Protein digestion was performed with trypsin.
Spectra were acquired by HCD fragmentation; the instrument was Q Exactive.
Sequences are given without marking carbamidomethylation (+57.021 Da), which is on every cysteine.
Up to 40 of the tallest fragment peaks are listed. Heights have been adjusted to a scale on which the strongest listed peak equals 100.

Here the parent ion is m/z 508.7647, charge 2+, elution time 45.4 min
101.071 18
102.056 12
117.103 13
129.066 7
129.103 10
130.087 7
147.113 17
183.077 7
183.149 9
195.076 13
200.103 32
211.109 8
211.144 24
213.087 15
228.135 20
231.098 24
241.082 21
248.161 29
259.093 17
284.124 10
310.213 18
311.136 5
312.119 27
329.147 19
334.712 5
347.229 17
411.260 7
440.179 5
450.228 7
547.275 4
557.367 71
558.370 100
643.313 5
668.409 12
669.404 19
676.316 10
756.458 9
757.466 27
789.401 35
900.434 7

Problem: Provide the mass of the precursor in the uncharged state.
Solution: (m/z − 1.00728) × 2 = 1015.515 Da.

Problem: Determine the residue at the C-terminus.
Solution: K = lysine.

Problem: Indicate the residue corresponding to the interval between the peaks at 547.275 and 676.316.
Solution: A difference of 129.041 is observed; it matches glutamate (E), residue mass 129.043.

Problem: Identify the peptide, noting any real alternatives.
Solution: VQLEEEAAK
Conf.: 99%
Could also be: nothing close

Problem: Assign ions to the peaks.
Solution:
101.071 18 immonium Q
102.056 12 immonium E
117.103 13 n/a
129.066 7 n/a
129.103 10 y1-H2O
130.087 7 y1-NH3
147.113 17 y1
183.077 7 n/a
183.149 9 n/a
195.076 13 n/a
200.103 32 n/a
211.109 8 b2-NH3
211.144 24 n/a
213.087 15 n/a
228.135 20 b2
231.098 24 n/a
241.082 21 n/a
248.161 29 n/a
259.093 17 n/a
284.124 10 n/a
310.213 18 n/a
311.136 5 n/a
312.119 27 n/a
329.147 19 n/a
334.712 5 n/a
347.229 17 n/a
411.260 7 n/a
440.179 5 n/a
450.228 7 y8-H2O^2
547.275 4 y5
557.367 71 n/a
558.370 100 n/a
643.313 5 n/a
668.409 12 n/a
669.404 19 n/a
676.316 10 y6
756.458 9 n/a
757.466 27 n/a
789.401 35 y7
900.434 7 y8-NH3

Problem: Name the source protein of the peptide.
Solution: RING-type E3 ubiquitin-protein ligase PPIL2 (RCJMB04_18c10, Q5ZJH3, Gallus gallus), residues 452 to 460 (shared; other genes: 1).